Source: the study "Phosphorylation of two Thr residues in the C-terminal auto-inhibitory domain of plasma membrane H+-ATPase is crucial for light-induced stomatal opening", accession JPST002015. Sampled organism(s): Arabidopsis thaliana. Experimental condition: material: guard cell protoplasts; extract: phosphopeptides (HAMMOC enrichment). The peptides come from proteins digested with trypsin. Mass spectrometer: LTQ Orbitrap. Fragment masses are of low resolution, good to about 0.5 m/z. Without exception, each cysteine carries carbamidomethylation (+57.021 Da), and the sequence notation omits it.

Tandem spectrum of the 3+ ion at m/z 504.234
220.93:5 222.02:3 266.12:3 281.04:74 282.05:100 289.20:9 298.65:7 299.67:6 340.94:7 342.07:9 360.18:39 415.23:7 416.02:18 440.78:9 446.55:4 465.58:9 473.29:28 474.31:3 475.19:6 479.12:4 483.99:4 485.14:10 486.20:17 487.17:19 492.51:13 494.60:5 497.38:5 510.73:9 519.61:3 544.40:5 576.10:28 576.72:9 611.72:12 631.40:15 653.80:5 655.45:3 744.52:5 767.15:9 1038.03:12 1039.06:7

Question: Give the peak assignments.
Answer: 289.20 -> y2 | 360.18 -> y3 | 440.78 -> b8 2+ | 473.29 -> y4 | 474.31 -> y4 iso1 | 475.19 -> b9-H2O 2+ | 487.17 -> y9 2+ | 510.73 -> b10-H2O 2+ | 519.61 -> b10 2+ | 544.40 -> y5 | 576.10 -> b11 2+ | 611.72 -> b12 2+ | 631.40 -> y6 | 653.80 -> y12-H2O 2+ | 744.52 -> y7 | 767.15 -> b7

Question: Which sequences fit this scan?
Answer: GES[Phospho]ANDILSALANR
P(correct): 0.99